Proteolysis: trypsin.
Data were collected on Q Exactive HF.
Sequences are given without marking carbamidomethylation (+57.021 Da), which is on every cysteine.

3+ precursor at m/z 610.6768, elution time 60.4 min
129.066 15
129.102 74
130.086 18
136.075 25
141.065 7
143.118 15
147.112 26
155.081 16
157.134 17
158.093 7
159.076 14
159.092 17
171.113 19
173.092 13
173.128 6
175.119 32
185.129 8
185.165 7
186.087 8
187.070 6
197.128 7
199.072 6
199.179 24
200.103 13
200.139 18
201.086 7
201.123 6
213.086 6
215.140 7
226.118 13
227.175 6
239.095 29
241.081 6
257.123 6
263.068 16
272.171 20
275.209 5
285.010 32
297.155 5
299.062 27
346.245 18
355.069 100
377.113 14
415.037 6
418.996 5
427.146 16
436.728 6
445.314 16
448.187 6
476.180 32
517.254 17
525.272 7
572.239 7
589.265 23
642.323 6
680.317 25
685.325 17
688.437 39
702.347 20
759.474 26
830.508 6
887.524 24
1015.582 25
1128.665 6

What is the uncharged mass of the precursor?
1829.009 Da, the result of (m/z minus 1.00728) times 3.

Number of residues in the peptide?
Residue count: 19.

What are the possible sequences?
  M[Oxidation]DNVLIIGAGAAGSVVAKK [confident]

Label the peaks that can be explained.
129.102 = y1-H2O, 130.086 = y1-NH3, 147.112 = y1, 186.087 = int(GAG), 199.072 = b2-CH4SO, 200.103 = int(AGA), 257.123 = int(GAGA), 263.068 = b2, 275.209 = y2, 346.245 = y3, 377.113 = b3, 445.314 = y4, 448.187 = a4, 476.180 = b4, 572.239 = b5-NH3, 589.265 = b5, 685.325 = b6-NH3, 688.437 = y7, 702.347 = b6, 759.474 = y8, 830.508 = y9, 887.524 = y10, 1015.582 = y12, 1128.665 = y13

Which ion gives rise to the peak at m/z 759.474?
Identity of m/z 759.474: y8 - the last 8 residues (AGSVVAKK), charge 1+.